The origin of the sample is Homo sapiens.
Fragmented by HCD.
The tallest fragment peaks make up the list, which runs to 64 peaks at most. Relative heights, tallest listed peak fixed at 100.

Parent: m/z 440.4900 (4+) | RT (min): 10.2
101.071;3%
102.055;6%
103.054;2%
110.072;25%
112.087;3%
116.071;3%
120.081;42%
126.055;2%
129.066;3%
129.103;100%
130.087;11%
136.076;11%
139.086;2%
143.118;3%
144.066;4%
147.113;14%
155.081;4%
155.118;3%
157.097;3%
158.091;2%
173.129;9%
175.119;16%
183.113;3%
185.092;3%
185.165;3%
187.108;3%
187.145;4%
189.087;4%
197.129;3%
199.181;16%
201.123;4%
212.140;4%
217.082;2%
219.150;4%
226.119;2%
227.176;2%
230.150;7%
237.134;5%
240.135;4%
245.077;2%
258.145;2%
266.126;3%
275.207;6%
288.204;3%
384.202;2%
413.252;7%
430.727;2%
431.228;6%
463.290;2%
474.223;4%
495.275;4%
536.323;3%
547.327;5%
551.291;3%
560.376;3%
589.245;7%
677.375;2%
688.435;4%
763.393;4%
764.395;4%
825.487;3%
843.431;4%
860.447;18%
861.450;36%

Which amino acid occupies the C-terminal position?
Lysine (K)

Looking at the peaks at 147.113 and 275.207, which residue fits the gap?
The two peaks differ by 128.094; this matches lysine (K), residue mass 128.095.

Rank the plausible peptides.
DTKEDVFVHQTAIKK - near certain, 99%

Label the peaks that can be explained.
147.113,y1
275.207,y2
560.376,y5
688.435,y6
230.150,y6³⁺
825.487,y7
413.252,y7²⁺
536.323,y9²⁺
217.082,b2
474.223,b4
589.245,b5
129.103,y1-H2O
130.087,y1-NH3
189.087,a2
384.202,int(FVH)
101.071,imm(Q)
102.055,imm(E)
110.072,imm(H)
120.081,imm(F)

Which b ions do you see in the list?
b2, b4 and b5.

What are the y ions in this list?
y1, y2, y5, y6, y7 and y9.